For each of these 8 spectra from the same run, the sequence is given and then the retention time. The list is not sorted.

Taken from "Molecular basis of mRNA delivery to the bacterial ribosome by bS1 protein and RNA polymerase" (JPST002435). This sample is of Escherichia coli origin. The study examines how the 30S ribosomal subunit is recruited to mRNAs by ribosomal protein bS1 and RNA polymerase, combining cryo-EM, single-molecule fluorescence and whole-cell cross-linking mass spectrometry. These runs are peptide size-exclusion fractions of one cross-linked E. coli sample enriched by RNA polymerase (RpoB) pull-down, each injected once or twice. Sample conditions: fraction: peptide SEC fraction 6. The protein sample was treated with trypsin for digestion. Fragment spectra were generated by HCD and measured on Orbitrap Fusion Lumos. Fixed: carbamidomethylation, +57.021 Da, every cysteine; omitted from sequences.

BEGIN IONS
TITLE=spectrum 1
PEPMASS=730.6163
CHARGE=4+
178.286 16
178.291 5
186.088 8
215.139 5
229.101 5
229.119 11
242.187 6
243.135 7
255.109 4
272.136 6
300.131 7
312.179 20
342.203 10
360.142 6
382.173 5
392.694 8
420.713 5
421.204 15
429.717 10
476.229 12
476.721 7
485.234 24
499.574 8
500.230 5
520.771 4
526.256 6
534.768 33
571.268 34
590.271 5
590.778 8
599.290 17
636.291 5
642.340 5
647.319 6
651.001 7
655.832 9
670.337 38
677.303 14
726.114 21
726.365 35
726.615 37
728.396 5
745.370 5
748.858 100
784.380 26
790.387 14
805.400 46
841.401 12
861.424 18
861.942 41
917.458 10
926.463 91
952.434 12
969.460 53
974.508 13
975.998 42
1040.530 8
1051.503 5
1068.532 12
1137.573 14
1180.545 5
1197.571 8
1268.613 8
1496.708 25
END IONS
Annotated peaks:
y12^2 748.858
y15^2 926.463
b9 969.460
y13^2 805.400
y16^2 975.998
y14^2 861.942
b6 670.337
parent-NH3^4 iso1 726.615
parent-NH3^4 726.365
b5 571.268
b10^2 534.768
b7 784.380
y12 1496.708
b9^2 485.234
parent-H2O^4 726.114
y2 312.179
y7 861.424
b11^2 599.290
b8^2 421.204
y9 1137.573
y6 790.387
y5 677.303
y8 974.508
b9-NH3 952.434
b8 841.401
b10 1068.532
b9-H2O^2 476.229
int(VE) 229.119
int(VEI) 342.203
y15-H2O^2 917.458
b12^2 655.832
b11-NH3^2 590.778
b11 1197.571
a10 1040.530
y12^3 499.574
y10 1268.613
b7^2 392.694
int(GQ) 186.088
b9-NH3^2 476.721
int(EI) 243.135
y16^3 651.001
int(NGQ) 300.131
b2 272.136
b10-NH3^2 526.256
b12-NH3^2 647.319
int(PMM) 360.142
b4 500.230
b11-NH3 1180.545
int(EI-CO) 215.139
b10-NH3 1051.503
y4 590.271
int(PM) 229.101
a6 642.340
int(PMMYL) 636.291
b2-NH3 255.109
Peptide call: DRPMAVNGQVEILPMMYLALSYDHR, probability 99%
Recorded at 62.9 min

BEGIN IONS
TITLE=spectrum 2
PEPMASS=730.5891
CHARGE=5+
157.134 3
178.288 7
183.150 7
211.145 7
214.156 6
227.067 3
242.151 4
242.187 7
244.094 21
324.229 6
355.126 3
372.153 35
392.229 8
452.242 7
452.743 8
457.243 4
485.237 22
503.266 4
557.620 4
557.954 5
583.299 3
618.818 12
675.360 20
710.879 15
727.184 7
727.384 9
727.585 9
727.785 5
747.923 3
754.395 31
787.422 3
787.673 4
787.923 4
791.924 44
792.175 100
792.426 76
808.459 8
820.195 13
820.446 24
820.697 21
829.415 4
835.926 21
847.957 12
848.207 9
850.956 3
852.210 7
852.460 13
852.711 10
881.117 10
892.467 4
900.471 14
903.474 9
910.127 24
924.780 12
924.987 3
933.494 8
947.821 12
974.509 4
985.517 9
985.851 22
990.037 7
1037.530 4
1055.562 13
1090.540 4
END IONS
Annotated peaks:
b3 372.153
y13^2 754.395
y25^3 910.127
b4 485.237
y27^3 iso1 985.851
b2 244.094
y14^2 835.926
y11^2 675.360
y12^2 710.879
y7 900.471
y29^3 1055.562
y10^2 618.818
y26^3 947.821
y24^3 881.117
y27^3 985.517
parent-NH3^5 iso1 727.384
parent-NH3^5 iso2 727.585
b7 808.459
b18^2 933.494
b19^2 990.037
parent-NH3^5 727.184
int(IPL) 324.229
parent-NH3^5 iso3 727.785
y14^3 iso1 557.954
y8 1037.530
y15^2 892.467
y14^3 557.620
y13^3 503.266
a4 457.243
b3-NH3 355.126
y9^2 583.299
b2-NH3 227.067
b18-NH3^2 924.987
b17-H2O^2 850.956
Peptide call: DQQIPLLISGGIGHSTTFLYSAIAQHPHYNTIR, probability 99%
Recorded at 46.6 min

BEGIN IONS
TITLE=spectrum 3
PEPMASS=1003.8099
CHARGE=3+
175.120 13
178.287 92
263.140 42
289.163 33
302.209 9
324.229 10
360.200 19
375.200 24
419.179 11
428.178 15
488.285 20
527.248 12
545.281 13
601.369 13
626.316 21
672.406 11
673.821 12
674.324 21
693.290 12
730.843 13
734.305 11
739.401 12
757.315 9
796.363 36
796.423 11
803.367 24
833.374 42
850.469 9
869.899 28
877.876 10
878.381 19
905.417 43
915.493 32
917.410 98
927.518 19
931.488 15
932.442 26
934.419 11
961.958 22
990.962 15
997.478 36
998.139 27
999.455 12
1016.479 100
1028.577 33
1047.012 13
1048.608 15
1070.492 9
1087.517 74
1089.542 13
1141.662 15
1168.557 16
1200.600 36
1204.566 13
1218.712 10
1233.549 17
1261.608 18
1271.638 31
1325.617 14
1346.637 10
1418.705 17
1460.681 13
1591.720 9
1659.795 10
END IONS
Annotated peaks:
y10 1016.479
y9 917.410
y11 1087.517
b8 833.374
y12 1200.600
y3 289.163
y13 1271.638
parent-NH3^3 998.139
b9 932.442
y8 803.367
y7 674.324
y4 360.200
b11 1233.549
y14 1418.705
y1 175.120
b13 1460.681
y6 545.281
y10-NH3 999.455
b7 734.305
b4 419.179
b12 1346.637
y11-NH3 1070.492
b14 1591.720
Peptide call: TTTDPM[+15.9949]AVVDWINMFALAVNEENAAGGR, probability 99%
Recorded at 99.1 min

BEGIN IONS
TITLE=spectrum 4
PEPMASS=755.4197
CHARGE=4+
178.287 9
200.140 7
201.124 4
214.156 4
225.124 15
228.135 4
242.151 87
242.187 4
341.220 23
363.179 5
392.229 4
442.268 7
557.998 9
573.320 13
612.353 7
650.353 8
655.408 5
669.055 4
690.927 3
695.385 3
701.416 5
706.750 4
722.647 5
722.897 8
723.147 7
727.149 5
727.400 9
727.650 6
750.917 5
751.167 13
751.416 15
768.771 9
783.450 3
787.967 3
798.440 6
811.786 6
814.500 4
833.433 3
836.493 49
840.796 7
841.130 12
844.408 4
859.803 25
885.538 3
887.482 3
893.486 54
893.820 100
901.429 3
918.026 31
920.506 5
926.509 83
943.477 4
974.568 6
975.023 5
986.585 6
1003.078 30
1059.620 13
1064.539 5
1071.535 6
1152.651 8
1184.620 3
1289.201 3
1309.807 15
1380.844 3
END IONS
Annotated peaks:
y26^3 iso1 893.820
b2 242.151
y27^3 926.509
y26^3 893.486
y16^2 836.493
y17^2 918.026
y19^2 1003.078
y25^3 859.803
b3 341.220
y12 1309.807
parent-NH3^4 iso1 751.416
b2-NH3 225.124
y5 573.320
y20^2 1059.620
parent-NH3^4 751.167
y24^3 iso1 841.130
y28^4 iso1 727.400
y22^3 768.771
y16^3 557.998
y22^2 1152.651
b4 442.268
y24^3 840.796
y17^3 612.353
int(QV-CO) 200.140
y18^2 974.568
y28^4 iso2 727.650
b11 1071.535
y9 986.585
y23^3 811.786
y12^2 655.408
y28^4 727.149
y6 701.416
int(PGHA) 363.179
parent-H2O^4 750.917
y20^3 706.750
int(VT) 201.124
y7 814.500
int(QV) 228.135
int(IK) 242.187
y19^3 669.055
a2 214.156
y15^2 787.967
b12 1184.620
y25^2 1289.201
y8 885.538
y13 1380.844
b9 901.429
y13^2 690.927
Peptide call: IQVTGSEGELGIYPGHAPLLTAIKPGMIR, probability 99%
Recorded at 35.4 min

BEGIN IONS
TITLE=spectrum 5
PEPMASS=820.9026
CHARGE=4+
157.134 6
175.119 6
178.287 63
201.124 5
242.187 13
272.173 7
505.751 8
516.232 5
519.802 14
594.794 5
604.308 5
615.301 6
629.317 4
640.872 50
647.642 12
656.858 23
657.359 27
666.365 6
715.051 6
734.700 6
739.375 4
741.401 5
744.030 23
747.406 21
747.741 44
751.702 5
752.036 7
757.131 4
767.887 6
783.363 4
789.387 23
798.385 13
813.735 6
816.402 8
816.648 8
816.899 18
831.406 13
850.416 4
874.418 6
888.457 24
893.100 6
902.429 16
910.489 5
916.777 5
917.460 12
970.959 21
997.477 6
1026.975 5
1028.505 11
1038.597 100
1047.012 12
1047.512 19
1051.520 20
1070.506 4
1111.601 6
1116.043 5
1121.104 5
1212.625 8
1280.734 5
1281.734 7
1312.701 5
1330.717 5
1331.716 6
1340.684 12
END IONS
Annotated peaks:
y9 888.457
y8 789.387
b21^3 744.030
y18^2 970.959
y10 1051.520
b20^2 iso1 1047.512
parent-NH3^4 iso1 816.899
y17^2 902.429
b23^3 831.406
b22^3 798.385
b20^2 1047.012
y18^3 647.642
b13 1340.684
b18^2 917.460
b10 1028.505
b12 1212.625
parent-NH3^4 816.648
b10-H2O^2 505.751
parent-H2O^4 816.402
y21^3 iso1 752.036
y23^3 813.735
b19^2 997.477
b25^3 893.100
y1 175.119
b15^2 767.887
y11^2 594.794
b26^3 916.777
y6 604.308
y21^3 751.702
b14^2 739.375
y20^2 1070.506
b24^3 850.416
Peptide call: AADREAVESVLAQHGLADCVHYVGQAVSGDR, probability 99%
Recorded at 24.7 min

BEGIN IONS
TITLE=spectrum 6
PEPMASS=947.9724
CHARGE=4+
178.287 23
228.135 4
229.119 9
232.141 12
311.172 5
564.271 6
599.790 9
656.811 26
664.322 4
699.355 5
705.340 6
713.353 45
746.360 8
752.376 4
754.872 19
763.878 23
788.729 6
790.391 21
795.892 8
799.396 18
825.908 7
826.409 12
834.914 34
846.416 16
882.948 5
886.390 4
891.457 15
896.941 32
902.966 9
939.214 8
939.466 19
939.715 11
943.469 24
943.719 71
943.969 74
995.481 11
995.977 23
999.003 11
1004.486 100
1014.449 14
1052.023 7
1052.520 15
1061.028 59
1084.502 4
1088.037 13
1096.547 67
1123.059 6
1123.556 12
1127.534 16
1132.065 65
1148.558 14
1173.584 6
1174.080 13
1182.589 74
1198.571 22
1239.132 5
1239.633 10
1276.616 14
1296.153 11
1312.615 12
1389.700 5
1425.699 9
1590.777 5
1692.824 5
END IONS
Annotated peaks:
y18^2 1004.486
y22^2 1182.589
parent-NH3^4 iso1 943.969
parent-NH3^4 943.719
y20^2 1096.547
y21^2 1132.065
y19^2 1061.028
b13^2 713.353
b16^2 834.914
y16^2 896.941
b12^2 656.811
parent-H2O^4 943.469
y18-NH3^2 995.977
b14^2 763.878
b11 1198.571
b15-H2O^2 790.391
b18-H2O^2 939.466
b14-H2O^2 754.872
b15^2 799.396
y15^2 846.416
b10 1127.534
b17^2 891.457
y19-NH3^2 1052.520
b9 1014.449
y11 1276.616
y10 1148.558
y22-NH3^2 1174.080
y20-NH3^2 1088.037
b12 1312.615
y21-NH3^2 1123.556
b16-H2O^2 iso1 826.409
y2 232.141
b19^2 999.003
y24^2 1296.153
y18-H2O^2 995.481
y23^2 iso1 1239.633
b11^2 599.790
b13 1425.699
b2 229.119
y14^2 795.892
b16-H2O^2 825.908
y19-H2O^2 1052.023
y22-H2O^2 1173.584
y21-H2O^2 1123.059
b10^2 564.271
y22^3 788.729
y12 1389.700
y14 1590.777
y23^2 1239.132
b17-NH3^2 882.948
b7 886.390
y13^2 752.376
int(NL) 228.135
Peptide call: VEMFNHQGALANLTAAINTTTSNIQSLNTEEKDGR, probability 99%
Recorded at 45.7 min

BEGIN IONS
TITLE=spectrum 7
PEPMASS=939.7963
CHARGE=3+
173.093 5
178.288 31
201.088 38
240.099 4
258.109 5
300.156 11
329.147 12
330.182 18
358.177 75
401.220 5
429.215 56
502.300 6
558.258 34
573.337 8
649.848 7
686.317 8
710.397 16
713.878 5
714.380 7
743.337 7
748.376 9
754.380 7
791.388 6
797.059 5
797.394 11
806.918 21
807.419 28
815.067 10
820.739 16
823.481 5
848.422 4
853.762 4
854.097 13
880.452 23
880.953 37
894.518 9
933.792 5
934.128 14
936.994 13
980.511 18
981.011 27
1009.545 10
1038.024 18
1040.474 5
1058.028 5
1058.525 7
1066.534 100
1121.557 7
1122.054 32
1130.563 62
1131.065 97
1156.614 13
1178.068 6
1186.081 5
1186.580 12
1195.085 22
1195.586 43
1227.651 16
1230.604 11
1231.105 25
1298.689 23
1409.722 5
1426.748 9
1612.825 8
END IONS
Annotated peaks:
y19^2 1066.534
y20^2 iso1 1131.065
b3 358.177
y20^2 1130.563
b4 429.215
y21^2 iso1 1195.586
int(AE) 201.088
y15^2 iso1 880.953
b5 558.258
y20-NH3^2 1122.054
y14^2 iso1 807.419
y17^2 iso1 981.011
y22^2 iso1 1231.105
y15^2 880.452
y12 1298.689
y21^2 1195.085
y14^2 806.918
y17^2 980.511
a3 330.182
y18^2 1038.024
y22^3 820.739
y11 1227.651
y6 710.397
parent-NH3^3 934.128
y10 1156.614
y16^2 936.994
int(AEQ) 329.147
y21-NH3^2 1186.580
int(VAE) 300.156
y22^2 1230.604
y9 1009.545
y13 1426.748
y8 894.518
y14 1612.825
y5 573.337
b6 686.317
y19-NH3^2 iso1 1058.525
y12^2 649.848
b7 743.337
y13^2 iso1 714.380
y20-H2O^2 1121.557
y4 502.300
y21-H2O^2 1186.081
a4 401.220
b10-H2O 1040.474
int(EQ) 258.109
y13^2 713.878
parent-H2O^3 933.792
y13-NH3 1409.722
int(AE-CO) 173.093
y19-NH3^2 1058.028
y7 823.481
int(EQ-H2O) 240.099
y23^3 853.762
Peptide call: [-17.0265]-QFVAEQGDSLFWQAAFDALHAQQVK, probability 99%
Recorded at 88.6 min

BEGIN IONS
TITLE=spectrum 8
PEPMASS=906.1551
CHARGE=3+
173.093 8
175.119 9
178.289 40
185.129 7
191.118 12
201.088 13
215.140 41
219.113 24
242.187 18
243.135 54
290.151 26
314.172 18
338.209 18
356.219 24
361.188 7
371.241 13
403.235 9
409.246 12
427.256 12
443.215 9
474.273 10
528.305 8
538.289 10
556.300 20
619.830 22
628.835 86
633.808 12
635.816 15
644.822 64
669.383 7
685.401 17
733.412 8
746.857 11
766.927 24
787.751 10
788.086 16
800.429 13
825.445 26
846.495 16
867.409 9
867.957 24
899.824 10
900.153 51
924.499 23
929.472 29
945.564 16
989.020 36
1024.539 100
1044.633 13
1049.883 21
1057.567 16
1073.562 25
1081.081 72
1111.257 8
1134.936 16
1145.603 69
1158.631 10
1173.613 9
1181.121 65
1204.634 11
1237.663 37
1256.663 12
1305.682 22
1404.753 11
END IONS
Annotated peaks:
y18^2 1024.539
y19^2 1081.081
y20^2 1145.603
y21^2 1181.121
b2 243.135
parent-H2O^3 900.153
a2 215.140
y22^2 1237.663
y17^2 989.020
y8 929.472
y22^3 825.445
b19^2 1073.562
y15^2 867.957
y13^2 766.927
b3 356.219
y16^2 924.499
y11 1305.682
b5 556.300
int(LAE) 314.172
b3-H2O 338.209
y6 685.401
y9 1057.567
y21^3 iso1 788.086
int(AE) 201.088
y3 371.241
y7 800.429
b4-H2O 409.246
b4 427.256
y12 1404.753
y10 1204.634
y21^3 787.751
b5-H2O 538.289
y1 175.119
b21^2 1173.613
int(EIAE) 443.215
a5 528.305
int(AE-CO) 173.093
int(LA) 185.129
b6 669.383
Peptide call: ELLAEIAELSDKVTFKEDNSLPVR, probability 99%
Recorded at 50.3 min